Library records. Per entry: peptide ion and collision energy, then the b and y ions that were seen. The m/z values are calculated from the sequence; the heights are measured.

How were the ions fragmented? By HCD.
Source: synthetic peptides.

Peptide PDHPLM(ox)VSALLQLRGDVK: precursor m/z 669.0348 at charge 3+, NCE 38
<peaks>
	147.1128[10000] "y1"
	213.0870[4036] "b2"
	246.1812[5347] "y2"
	350.1459[4097] "b3"
	354.1627[1755] "b6^2"
	560.2827[1057] "b5"
	574.3307[964] "y5"
	687.4148[1504] "y6"
	707.3181[1115] "b6"
	723.4109[1064] "y13^2"
	806.3865[2140] "b7"
	928.5574[3728] "y8"
	954.5222[1763] "y17^2"
	964.4557[1401] "b9"
	1041.6415[2117] "y9"
	1112.6786[1575] "y10"
	1199.7107[2129] "y11"
	1298.7791[1294] "y12"
</peaks>

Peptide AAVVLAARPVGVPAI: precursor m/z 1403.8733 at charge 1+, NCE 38
<peaks>
	143.0815[1145] "b2"
	203.1390[281] "y2"
	242.1499[10000] "b3"
	300.1918[2859] "y3"
	341.2183[7803] "b4"
	399.2602[365] "y4"
	454.3024[4976] "b5"
	525.3395[4321] "b6"
	596.3766[1383] "b7"
	652.4028[677] "y7"
	752.4777[3816] "b8"
	808.5040[594] "y8"
	879.5411[345] "y9"
	950.5782[623] "y10"
	1005.6204[731] "b11"
	1063.6622[418] "y11"
	1104.6888[526] "b12"
</peaks>

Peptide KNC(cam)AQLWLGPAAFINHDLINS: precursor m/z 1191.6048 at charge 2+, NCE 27
<peaks>
	561.2878[496] "y5"
	602.2715[820] "b5"
	698.3468[3113] "y6"
	715.3556[4346] "b6"
	812.3897[2064] "y7"
	901.4349[4316] "b7"
	911.4645[690] "b16^2"
	925.4738[1841] "y8"
	968.9780[7344] "b17^2"
	1014.5189[8984] "b8"
	1025.5200[10000] "b18^2"
	1071.5404[3145] "b9"
	1072.5422[2688] "y9"
	1082.0620[9946] "b19^2"
	1139.0835[6768] "b20^2"
	1311.6692[2612] "y12"
	1368.6907[6987] "y13"
	1481.7747[2385] "y14"
	1667.8540[1039] "y15"
</peaks>

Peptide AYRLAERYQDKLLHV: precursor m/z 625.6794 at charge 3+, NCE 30
<peaks>
	118.0863[540] "y1"
	255.1452[6687] "y2"
	368.2292[802] "y3"
	391.2088[427] "b3"
	430.7405[676] "b7^2"
	586.3328[959] "y9^2"
	609.4083[695] "y5"
	633.8149[3710] "b10^2"
	697.8624[1553] "b11^2"
	704.3726[713] "b6"
	742.9146[588] "y12^2"
	754.4044[2917] "b12^2"
	810.9465[10000] "b13^2"
	879.4759[987] "b14^2"
</peaks>

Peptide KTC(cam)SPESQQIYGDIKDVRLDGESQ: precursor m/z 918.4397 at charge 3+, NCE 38
<peaks>
	147.0764[2558] "y1"
	230.1499[813] "b2"
	234.1084[807] "y2"
	239.1099[558] "b4^2"
	352.1576[919] "b6^2"
	390.1806[821] "b3"
	395.6736[374] "b7^2"
	459.7029[355] "b8^2"
	477.2126[1909] "b4"
	523.7322[522] "b9^2"
	573.7911[436] "y10^2"
	574.2654[339] "b5"
	703.3079[3359] "b6"
	790.3400[1498] "b7"
	804.3846[927] "y7"
	903.4531[10000] "y8"
	918.3986[2299] "b8"
	1018.4800[3055] "y9"
	1046.4572[1738] "b9"
	1146.5750[1802] "y10"
	1159.5413[504] "b10"
	1259.6591[1635] "y11"
	1374.6859[371] "y12"
	1431.7074[1440] "y13"
	1594.7708[602] "y14"
</peaks>

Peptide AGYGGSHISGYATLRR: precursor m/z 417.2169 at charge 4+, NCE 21
<peaks>
	129.0659[995] "b2"
	175.1190[111] "y1"
	292.1292[169] "b3"
	315.6352[21] "b7^2"
	349.1506[29] "b4"
	391.8878[442] "y10^3"
	418.7405[137] "y7^2"
	420.8984[269] "y11^3"
	439.9056[1064] "y12^3"
	458.9128[10000] "y13^3"
	462.2565[1194] "y8^2"
	513.2672[9292] "y14^3"
	518.7985[693] "y9^2"
	532.2744[9380] "y15^3"
	587.3280[335] "y10^2"
	630.2631[34] "b7"
	630.8440[114] "y11^2"
	659.3547[303] "y12^2"
	687.8655[2059] "y13^2"
</peaks>

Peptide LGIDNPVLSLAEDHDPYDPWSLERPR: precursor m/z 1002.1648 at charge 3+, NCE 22
<peaks>
	171.1128[473] "b2"
	175.1190[167] "y1"
	214.6400[121] "y3^2"
	272.1717[265] "y2"
	284.1969[748] "b3"
	379.2194[278] "y6^2"
	399.2238[1919] "b4"
	428.2728[339] "y3"
	513.2667[2345] "b5"
	520.7855[10000] "y8^2"
	578.2989[196] "y9^2"
	610.3195[467] "b6"
	708.3569[7544] "y11^2"
	765.8704[429] "y12^2"
	822.4720[766] "b8"
	834.3999[1693] "y13^2"
	891.9133[473] "y14^2"
	909.5040[285] "b9"
	956.4346[995] "y15^2"
	991.9532[1548] "y16^2"
	1022.5881[212] "b10"
	1040.5636[1190] "y8"
	1048.4952[1130] "y17^2"
	1092.0112[2949] "y18^2"
	1148.5532[1576] "y19^2"
	1198.0875[734] "y20^2"
	1246.6139[6421] "y21^2"
	1303.6354[1609] "y22^2"
	1337.6947[287] "b13"
	1361.1488[1561] "y23^2"
	1415.6877[500] "b25^2"
	1415.7067[500] "y11"
	1589.7805[1006] "b15"
	1964.9236[521] "b18"
</peaks>

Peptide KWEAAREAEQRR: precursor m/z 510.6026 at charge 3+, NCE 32
<peaks>
	175.1190[4382] "y1"
	230.1430[2015] "y3^2"
	330.1828[659] "y5^2"
	543.7917[1614] "y9^2"
	600.2938[1461] "b10^2"
	608.3130[5566] "y10^2"
	678.3444[1455] "b11^2"
	701.3527[10000] "y11^2"
	871.4421[347] "b7"
	1071.5217[914] "b9"
</peaks>

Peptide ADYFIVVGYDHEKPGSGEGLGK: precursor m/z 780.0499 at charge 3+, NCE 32
<peaks>
	147.1128[835] "y1"
	187.0713[307] "b2"
	204.1343[3003] "y2"
	317.2183[707] "y3"
	350.1347[2222] "b3"
	374.2398[2944] "y4"
	401.2087[441] "y9^2"
	465.2562[139] "y10^2"
	497.2031[1730] "b4"
	503.2824[466] "y5"
	560.3038[863] "y6"
	598.3069[2891] "y12^2"
	610.2871[1058] "b5"
	647.3359[790] "y7"
	655.8204[937] "y13^2"
	704.3574[884] "y8"
	709.3555[486] "b6"
	737.3521[917] "y14^2"
	765.8628[7236] "y15^2"
	801.4101[10000] "y9"
	815.3970[8794] "y16^2"
	864.9312[6294] "y17^2"
	865.4454[5327] "b8"
	929.5051[2996] "y10"
	1058.5476[1478] "y11"
	1076.5391[350] "y20^2"
	1195.6066[1422] "y12"
	1310.6335[693] "y13"
	1473.6969[382] "y14"
	1530.7183[1331] "y15"
	1629.7867[616] "y16"
</peaks>

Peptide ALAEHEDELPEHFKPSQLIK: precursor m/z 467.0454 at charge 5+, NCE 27
<peaks>
	147.1128[1015] "y1"
	185.1284[1816] "b2"
	256.1656[76] "b3"
	260.1969[363] "y2"
	343.2158[453] "y6^2"
	366.5537[497] "y9^3"
	373.2809[132] "y3"
	407.2633[93] "y7^2"
	441.9188[4189] "y11^3"
	479.6135[945] "y12^3"
	480.7975[300] "y8^2"
	549.3269[2161] "y9^2"
	560.9700[121] "y14^3"
	588.3715[156] "y5"
	613.8482[961] "y10^2"
	649.6705[1443] "y16^3"
	662.3746[10000] "y11^2"
	685.4243[1372] "y6"
	692.6848[472] "y17^3"
	716.3638[1580] "y18^3"
	718.9166[469] "y12^2"
	783.4379[198] "y13^2"
	813.5193[326] "y7"
	840.9514[174] "y14^2"
	895.3792[125] "b8"
	905.4727[202] "y15^2"
	960.5877[439] "y8"
</peaks>